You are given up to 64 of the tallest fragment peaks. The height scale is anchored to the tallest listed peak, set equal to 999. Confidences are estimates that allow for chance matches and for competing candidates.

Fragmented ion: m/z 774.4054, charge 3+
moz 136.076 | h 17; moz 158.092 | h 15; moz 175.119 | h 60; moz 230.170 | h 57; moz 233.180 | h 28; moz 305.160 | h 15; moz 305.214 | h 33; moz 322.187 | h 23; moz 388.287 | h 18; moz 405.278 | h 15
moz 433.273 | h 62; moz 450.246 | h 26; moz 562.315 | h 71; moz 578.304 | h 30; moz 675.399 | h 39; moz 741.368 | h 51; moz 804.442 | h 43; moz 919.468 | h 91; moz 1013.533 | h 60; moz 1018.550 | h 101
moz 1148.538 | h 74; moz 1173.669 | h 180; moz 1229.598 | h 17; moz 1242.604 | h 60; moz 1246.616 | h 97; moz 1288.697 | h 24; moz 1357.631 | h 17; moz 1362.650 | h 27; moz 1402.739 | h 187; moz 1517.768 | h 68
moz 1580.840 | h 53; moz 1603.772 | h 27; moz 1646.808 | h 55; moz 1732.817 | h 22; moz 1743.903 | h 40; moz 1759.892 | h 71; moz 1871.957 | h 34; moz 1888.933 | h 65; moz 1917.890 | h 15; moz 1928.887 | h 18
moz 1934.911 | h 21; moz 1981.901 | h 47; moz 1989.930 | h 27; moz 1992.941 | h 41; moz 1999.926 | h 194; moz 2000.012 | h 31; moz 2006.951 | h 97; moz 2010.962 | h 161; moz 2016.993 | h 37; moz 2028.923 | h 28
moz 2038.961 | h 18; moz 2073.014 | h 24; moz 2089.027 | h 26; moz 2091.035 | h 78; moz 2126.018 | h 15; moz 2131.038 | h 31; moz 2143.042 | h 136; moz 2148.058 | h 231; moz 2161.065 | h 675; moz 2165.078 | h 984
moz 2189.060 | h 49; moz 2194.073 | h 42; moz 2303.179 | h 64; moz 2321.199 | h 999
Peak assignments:
y1	175.12
y2	322.19
y3	450.25
y4	578.30
y5	741.37
y6	1173.67
y7	1288.70
y8	1402.74
y9	1517.77
y10	1646.81
y11	1759.89
y12	1888.93
b1	433.27
b2	562.32
b3	675.40
b4	804.44
b5	919.47
b7	1148.54
b8	1580.84
b9	1743.90
b10	1871.96
b11	2000.01
y1-NH3	158.09
y2-NH3	305.16
a1	405.28
precursor	2321.20
Y immonium	136.08
cleaved tag	305.21
Top candidate: (tmtpro)-QELEDNDK(tmtpro)YQQFR (high)
Mods: a TMTpro tag on the N-terminus and a TMTpro tag on K8; Molecular formula: C89[13C]14H159N23[15N]4O33; Mass error: -0.0 ppm; Share of listed intensity explained: 41%; Bonds covered: 12 of 12; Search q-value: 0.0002; Observed mass: 2320.194 Da; Residues the ladder does not order: none

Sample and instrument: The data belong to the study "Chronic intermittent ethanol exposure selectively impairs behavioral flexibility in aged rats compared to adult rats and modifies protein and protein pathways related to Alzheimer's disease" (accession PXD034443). Sample from Rattus norvegicus. Conditions of this sample: material: hippocampus; time: young adult (8 weeks old at start); tmt mix: ethanol gavage and water gavage rats; fraction: 17. Digestion of the proteins employed trypsin. The instrument in this experiment was Q Exactive HF.